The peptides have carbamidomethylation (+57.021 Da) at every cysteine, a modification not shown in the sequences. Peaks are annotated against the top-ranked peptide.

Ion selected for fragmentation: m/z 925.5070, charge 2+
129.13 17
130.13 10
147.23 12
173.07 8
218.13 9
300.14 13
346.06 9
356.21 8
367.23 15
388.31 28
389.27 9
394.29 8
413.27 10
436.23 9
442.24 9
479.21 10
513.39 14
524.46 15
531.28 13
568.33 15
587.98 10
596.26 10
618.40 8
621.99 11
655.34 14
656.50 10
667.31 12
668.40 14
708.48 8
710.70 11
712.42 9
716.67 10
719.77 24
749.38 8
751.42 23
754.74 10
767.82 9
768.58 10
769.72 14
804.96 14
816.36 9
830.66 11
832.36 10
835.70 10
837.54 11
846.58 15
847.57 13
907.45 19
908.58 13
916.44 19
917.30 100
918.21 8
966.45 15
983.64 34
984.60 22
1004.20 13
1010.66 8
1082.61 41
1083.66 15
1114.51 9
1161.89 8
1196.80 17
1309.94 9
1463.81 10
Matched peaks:
m/z 147.23: y1 +K
m/z 218.13: y2 +A
m/z 388.31: y4 +GL
m/z 846.58: y8
m/z 983.64: y9 +H
m/z 1082.61: y10 +V
m/z 719.77: y13++ +ELI
m/z 300.14: b3 +ELG
m/z 413.27: b4 +L
m/z 655.34: b6 +EL
m/z 768.58: b7 +I
m/z 129.13: y1-H2O
m/z 966.45: y9-NH3
m/z 524.46: b5-H2O
m/z 916.44: p-H2O++
m/z 389.27: y4 isotope
m/z 984.60: y9 isotope
m/z 1083.66: y10 isotope
Sequence: ELGLELIVHTNQDGLAK, very high
Mods: none | Chemical formula: C81H136N22O27 | Calculated mass: 1848.9945 Da | Precursor error: +2.7 ppm | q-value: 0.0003 | Protein's organism: Methylorubrum extorquens

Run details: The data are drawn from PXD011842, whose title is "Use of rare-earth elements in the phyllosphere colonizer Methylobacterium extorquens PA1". Origin (species): Methylorubrum extorquens PA1. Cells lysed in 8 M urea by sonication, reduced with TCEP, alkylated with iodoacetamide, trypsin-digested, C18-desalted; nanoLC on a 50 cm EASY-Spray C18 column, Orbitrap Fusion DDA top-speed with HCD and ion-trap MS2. Sample details: strain: PA1; material: bacterial cells. The protein sample was treated with trypsin for digestion. Data were collected with HCD fragmentation on Orbitrap Fusion. Fragment masses are of low resolution, good to about 0.5 m/z.